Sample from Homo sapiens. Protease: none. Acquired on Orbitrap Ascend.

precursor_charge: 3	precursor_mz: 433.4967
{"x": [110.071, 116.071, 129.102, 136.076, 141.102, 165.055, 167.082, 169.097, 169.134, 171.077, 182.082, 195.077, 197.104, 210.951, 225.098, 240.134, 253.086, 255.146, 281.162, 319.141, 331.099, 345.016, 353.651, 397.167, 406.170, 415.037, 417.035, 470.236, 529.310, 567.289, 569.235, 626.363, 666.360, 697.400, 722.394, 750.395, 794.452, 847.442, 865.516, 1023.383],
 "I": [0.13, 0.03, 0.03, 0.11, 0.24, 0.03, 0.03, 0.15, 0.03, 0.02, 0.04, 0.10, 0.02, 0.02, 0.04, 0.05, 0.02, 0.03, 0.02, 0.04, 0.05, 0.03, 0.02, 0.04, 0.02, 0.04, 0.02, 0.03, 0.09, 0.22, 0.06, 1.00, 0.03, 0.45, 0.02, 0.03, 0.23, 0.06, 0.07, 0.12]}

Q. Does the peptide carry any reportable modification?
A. Reportable modification: yes; oxidation on M2.

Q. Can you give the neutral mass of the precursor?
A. 1297.468 Da [(m/z − 1.00728) × 3].

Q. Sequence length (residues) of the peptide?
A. 10 residues.

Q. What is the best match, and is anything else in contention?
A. QM[+15.9949]DDSHYSHY, probability 0.99

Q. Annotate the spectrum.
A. 110.07 (Imm-H), 136.08 (Imm-Y), 182.08 (y1), 319.14 (y2), 353.65 (y5(2+)), 397.17 (y6(2+)), 406.17 (y3), 569.24 (y4), 1023.38 (y8)

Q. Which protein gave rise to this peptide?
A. Dedicator of cytokinesis protein 5 (DOCK5, Q9H7D0), residues 963 to 972.

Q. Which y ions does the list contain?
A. y1, y2, y3, y4, y5, y6 and y8.

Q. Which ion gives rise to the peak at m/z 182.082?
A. The ion observed at m/z 182.082 is y1. It represents the last residue (Y), charge 1+.

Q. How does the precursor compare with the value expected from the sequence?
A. m/z (calc) = 433.4963; error = +1.0 ppm.